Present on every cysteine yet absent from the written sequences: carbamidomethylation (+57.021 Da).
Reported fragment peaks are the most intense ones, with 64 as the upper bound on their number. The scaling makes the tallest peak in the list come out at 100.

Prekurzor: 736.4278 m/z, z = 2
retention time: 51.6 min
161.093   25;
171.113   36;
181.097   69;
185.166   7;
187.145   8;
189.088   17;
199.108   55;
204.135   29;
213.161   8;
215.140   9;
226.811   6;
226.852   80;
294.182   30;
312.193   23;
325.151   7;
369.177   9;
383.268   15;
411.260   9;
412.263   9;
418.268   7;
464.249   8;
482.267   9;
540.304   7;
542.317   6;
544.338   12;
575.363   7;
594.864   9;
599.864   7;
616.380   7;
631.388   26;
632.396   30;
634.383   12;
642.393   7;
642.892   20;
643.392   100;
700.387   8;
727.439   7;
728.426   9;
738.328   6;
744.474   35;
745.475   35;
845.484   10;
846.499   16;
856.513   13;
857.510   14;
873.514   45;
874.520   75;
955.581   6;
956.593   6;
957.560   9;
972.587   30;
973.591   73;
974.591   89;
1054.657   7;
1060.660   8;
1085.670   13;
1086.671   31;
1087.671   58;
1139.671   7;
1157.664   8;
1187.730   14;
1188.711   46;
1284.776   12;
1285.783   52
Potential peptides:
* STPTLVEIGRTLGK, firm, 99%
PTMs: none
Chemical formula: C64H114N18O21
Explained intensity: 18%
Bond coverage: 8 of 13
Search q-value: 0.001
From protein: Albumin (ALB, P35747)
Protein positions: 442-455
Organism: Equus caballus
Specificity: one end was not made by the enzyme
Peak assignments:
ion	m/z
a2	161.093
b2	189.088
y2	204.135
b4-H2O	369.177
y4	418.268
b5-H2O	482.267
y6	631.388
y12 2+	642.393
y7-NH3	727.439
y7	744.474
y8	873.514
y9	972.587
y10	1085.670

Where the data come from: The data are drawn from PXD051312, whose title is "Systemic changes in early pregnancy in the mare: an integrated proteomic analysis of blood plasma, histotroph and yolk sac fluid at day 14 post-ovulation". This sample is of Equus caballus origin. Conditions of this sample: health: non-pregnant; time: day 14 post-ovulation. For digestion, trypsin was used. The data were collected using HCD fragmentation.